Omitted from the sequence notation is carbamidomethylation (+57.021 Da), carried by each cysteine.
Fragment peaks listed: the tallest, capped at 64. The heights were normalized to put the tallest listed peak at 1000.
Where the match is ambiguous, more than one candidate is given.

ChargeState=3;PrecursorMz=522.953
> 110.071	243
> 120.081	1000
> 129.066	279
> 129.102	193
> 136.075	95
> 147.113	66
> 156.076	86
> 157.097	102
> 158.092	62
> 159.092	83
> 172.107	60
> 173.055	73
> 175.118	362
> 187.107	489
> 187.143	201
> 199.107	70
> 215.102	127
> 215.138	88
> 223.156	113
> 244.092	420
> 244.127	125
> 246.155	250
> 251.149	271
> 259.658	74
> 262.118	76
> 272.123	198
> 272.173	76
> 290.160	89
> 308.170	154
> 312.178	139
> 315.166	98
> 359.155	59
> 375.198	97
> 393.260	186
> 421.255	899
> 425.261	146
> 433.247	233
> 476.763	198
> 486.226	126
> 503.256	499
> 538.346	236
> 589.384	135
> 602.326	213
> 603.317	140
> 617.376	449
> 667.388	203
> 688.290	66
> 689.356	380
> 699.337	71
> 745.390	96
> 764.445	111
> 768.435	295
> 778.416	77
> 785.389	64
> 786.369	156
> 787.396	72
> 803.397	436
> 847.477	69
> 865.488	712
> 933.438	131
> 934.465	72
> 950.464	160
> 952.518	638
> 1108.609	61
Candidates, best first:
1. HLGLPVFNSVQEAR - 99%
Mods: none
Calculated mass: 1565.8314 Da
Share of listed intensity explained: 55%
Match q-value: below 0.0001
Protein match: Succinate--CoA ligase [ADP/GDP-forming] subunit alpha, mitochondrial (MEDL_16659, A0A8S3R089)
Residues the ladder does not order: H1-L2
Peak labels: 110.071 = imm(H), 120.081 = imm(F), 158.092 = y1-NH3, 175.118 = y1, 187.107 = int. SV, 223.156 = a2, 246.155 = y2, 251.149 = b2, 259.658 = b5++, 262.118 = int. FN, 290.160 = b3-H2O, 308.170 = b3, 315.166 = int. SVQ, 375.198 = y3, 393.260 = a4, 421.255 = b4, 486.226 = y4-NH3, 503.256 = y4, 589.384 = a6, 602.326 = y5, 617.376 = b6, 689.356 = y6, 764.445 = b7, 785.389 = y7-H2O, 786.369 = y7-NH3, 803.397 = y7, 933.438 = y8-NH3, 950.464 = y8

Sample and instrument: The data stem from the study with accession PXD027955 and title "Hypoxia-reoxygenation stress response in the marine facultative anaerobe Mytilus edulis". Taxonomy: Mytilus edulis. Proteins were proteolysed with trypsin. Source instrument: Q Exactive.